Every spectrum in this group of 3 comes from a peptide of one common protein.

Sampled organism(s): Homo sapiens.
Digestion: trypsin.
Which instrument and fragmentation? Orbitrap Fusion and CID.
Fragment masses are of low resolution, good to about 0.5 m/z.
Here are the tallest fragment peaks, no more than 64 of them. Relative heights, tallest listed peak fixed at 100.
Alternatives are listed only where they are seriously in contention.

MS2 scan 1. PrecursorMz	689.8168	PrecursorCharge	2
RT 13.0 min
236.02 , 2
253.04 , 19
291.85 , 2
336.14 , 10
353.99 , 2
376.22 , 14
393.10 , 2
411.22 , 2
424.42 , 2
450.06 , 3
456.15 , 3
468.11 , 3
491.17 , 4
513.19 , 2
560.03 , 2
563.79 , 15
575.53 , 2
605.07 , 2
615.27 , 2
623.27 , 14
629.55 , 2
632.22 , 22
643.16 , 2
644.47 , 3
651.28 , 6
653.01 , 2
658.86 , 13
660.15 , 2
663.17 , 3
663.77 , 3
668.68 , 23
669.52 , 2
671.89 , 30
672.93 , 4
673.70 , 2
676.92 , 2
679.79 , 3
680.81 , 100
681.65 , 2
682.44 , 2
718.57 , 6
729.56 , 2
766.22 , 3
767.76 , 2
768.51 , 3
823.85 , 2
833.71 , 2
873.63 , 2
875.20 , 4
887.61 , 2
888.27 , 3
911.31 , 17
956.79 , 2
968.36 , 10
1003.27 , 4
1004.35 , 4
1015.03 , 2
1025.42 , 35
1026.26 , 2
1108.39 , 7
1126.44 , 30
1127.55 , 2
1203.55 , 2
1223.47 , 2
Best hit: DHTGGPYC(+57.02)DK(+229.16) [very strong]
Explained peaks:
* 376.22 = y1+
* 491.17 = y2+
* 651.28 = y3+
* 911.31 = y5+
* 456.15 = y5++
* 968.36 = y6+
* 1025.42 = y7+
* 513.19 = y7++
* 1126.44 = y8+
* 563.79 = y8++
* 632.22 = y9++
* 253.04 = b2+
* 353.99 = b3+
* 468.11 = b5+
* 888.27 = b8+
* 1003.27 = b9+
* 1108.39 = y8-H2O+
* 623.27 = y9-H2O++
* 336.14 = b3-H2O+
* 393.10 = b4-H2O+
* 450.06 = b5-H2O+
* 680.81 = prec-H2O++
* 1026.26 = y7+ isotope
* 1127.55 = y8+ isotope

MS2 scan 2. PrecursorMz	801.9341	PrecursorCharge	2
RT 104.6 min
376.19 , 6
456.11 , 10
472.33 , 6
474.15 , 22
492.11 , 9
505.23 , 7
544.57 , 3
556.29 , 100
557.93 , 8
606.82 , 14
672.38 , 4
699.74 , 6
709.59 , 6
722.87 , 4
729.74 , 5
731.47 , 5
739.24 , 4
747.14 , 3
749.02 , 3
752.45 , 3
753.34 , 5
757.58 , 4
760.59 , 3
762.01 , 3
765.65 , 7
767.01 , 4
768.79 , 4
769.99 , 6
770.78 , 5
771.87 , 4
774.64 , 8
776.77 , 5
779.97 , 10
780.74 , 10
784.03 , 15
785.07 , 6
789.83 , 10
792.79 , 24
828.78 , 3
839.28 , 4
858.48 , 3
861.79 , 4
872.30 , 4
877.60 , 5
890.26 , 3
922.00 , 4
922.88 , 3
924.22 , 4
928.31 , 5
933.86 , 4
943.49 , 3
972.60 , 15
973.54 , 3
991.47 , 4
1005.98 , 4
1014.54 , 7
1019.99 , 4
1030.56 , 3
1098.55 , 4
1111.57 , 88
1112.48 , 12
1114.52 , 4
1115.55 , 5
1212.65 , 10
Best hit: GTTMTPPADLIEK(+229.16) [very strong]
Explained peaks:
* 376.19 = y1+
* 505.23 = y2+
* 731.47 = y4+
* 1014.54 = y7+
* 1111.57 = y8+
* 556.29 = y8++
* 1212.65 = y9+
* 606.82 = y9++
* 722.87 = y11++
* 492.11 = b5+
* 872.30 = b9+
* 1098.55 = b11+
* 474.15 = b5-H2O+
* 739.24 = b8-H2O+
* 792.79 = prec-H2O++
* 1112.48 = y8+ isotope

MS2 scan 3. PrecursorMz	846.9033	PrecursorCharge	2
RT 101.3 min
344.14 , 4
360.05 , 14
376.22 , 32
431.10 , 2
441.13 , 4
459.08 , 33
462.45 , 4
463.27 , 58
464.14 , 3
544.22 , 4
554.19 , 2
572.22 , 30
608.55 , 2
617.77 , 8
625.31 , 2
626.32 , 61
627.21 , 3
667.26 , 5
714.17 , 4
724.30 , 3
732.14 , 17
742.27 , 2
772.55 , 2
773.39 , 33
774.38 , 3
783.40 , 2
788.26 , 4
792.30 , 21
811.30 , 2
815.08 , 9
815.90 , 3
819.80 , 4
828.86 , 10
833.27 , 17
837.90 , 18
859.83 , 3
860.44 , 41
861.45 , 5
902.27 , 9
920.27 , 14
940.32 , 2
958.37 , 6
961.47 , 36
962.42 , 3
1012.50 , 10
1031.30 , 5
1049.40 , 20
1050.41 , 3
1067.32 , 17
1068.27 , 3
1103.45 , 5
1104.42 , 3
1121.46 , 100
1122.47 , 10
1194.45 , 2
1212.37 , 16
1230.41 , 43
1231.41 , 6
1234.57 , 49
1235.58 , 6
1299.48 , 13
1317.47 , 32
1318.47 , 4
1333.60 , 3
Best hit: DDEVIC(+57.02)TSFYSK(+229.16) [very strong]
Explained peaks:
* 376.22 = y1+
* 463.27 = y2+
* 626.32 = y3+
* 773.39 = y4+
* 860.44 = y5+
* 961.47 = y6+
* 1121.46 = y7+
* 1234.57 = y8+
* 617.77 = y8++
* 1333.60 = y9+
* 667.26 = y9++
* 360.05 = b3+
* 459.08 = b4+
* 572.22 = b5+
* 732.14 = b6+
* 833.27 = b7+
* 920.27 = b8+
* 1067.32 = b9+
* 1230.41 = b10+
* 1317.47 = b11+
* 1103.45 = y7-H2O+
* 441.13 = b4-H2O+
* 554.19 = b5-H2O+
* 714.17 = b6-H2O+
* 902.27 = b8-H2O+
* 1049.40 = b9-H2O+
* 1212.37 = b10-H2O+
* 1299.48 = b11-H2O+
* 431.10 = a4+
* 544.22 = a5+
* 837.90 = prec-H2O++
* 464.14 = y2+ isotope
* 627.21 = y3+ isotope
* 774.38 = y4+ isotope
* 861.45 = y5+ isotope
* 962.42 = y6+ isotope
* 1050.41 = b9-H2O+ isotope
* 1068.27 = b9+ isotope
* 1122.47 = y7+ isotope
* 1231.41 = b10+ isotope
* 1235.58 = y8+ isotope
* 1318.47 = b11+ isotope

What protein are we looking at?
Laminin subunit alpha-2 (LAMA2, P24043).